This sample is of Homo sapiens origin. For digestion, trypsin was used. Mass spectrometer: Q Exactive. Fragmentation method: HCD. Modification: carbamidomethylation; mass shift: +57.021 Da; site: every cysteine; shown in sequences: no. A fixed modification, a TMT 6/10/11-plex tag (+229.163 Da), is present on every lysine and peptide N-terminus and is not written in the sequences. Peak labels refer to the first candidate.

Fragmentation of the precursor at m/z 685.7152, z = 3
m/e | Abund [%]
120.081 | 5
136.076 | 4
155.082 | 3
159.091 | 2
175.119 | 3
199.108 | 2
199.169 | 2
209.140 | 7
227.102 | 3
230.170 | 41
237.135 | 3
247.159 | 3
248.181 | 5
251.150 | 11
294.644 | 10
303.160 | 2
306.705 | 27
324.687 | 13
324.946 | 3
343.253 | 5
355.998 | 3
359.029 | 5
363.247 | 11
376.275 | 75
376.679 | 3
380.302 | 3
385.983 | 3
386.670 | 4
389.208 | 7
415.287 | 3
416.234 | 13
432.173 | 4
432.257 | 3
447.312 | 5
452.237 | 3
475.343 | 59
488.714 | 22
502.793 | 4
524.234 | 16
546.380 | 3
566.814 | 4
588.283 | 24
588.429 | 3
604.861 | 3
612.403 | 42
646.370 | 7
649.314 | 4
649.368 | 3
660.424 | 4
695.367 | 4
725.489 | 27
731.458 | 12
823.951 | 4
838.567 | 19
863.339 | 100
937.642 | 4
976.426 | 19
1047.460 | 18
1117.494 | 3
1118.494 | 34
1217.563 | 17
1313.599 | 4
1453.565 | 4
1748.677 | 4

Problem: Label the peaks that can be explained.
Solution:
* 209.14 = HV-28 internal
* 230.17 = cleaved tag
* 237.14 = HV internal
* 251.15 = LH internal
* 306.71 = y3^2
* 363.25 = y4^2
* 376.28 = y1
* 416.23 = b2
* 475.34 = y2
* 588.28 = b4
* 612.40 = y3
* 725.49 = y4
* 838.57 = y5
* 863.34 = b6
* 937.64 = y6
* 976.43 = b7
* 1047.46 = b8
* 1118.49 = b9
* 1217.56 = b10

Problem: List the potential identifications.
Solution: ADGDCDLAAVILHVK - confident, 99%

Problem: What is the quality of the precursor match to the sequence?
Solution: The theoretical m/z is 685.7151, which gives an error of +0.1 ppm.

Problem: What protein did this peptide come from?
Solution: C-C motif chemokine 28 (CCL28, Q9NRJ3), residues 54 to 68.

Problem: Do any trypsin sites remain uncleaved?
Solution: Zero.